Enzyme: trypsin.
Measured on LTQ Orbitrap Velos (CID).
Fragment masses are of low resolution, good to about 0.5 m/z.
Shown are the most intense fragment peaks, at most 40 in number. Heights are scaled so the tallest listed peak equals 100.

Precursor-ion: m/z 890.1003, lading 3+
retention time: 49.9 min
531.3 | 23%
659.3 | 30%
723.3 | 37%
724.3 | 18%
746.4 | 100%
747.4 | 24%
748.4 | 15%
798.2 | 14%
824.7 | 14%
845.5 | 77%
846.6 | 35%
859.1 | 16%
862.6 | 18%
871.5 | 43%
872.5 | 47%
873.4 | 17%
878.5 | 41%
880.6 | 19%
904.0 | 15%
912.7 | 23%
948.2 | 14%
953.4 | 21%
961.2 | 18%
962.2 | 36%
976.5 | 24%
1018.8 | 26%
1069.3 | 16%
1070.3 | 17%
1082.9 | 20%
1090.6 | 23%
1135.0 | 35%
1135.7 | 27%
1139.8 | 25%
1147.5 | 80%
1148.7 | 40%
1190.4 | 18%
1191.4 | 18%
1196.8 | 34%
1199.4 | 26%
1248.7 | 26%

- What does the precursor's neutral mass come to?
  2667.279 Da, where the mass equals 3 times (m/z − 1.00728).

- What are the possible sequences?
  YIVEKDNKSDDLTGNMVSQGTTPR [99%]

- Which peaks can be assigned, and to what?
  531.3 [y5], 659.3 [y6], 746.4 [y7], 845.5 [y8], 976.5 [y9], 1090.6 [y10], 1147.5 [y11], 1248.7 [y12], 961.2 [y18++], 1018.8 [y19++], 1082.9 [y20++], 1196.8 [y22++], 798.2 [y22+++], 912.7 [b16++], 962.2 [b17++], 1199.4 [b22++], 953.4 [b17-NH3++ or b17-H2O++], 747.4 [y7 isotope], 846.6 [y8 isotope]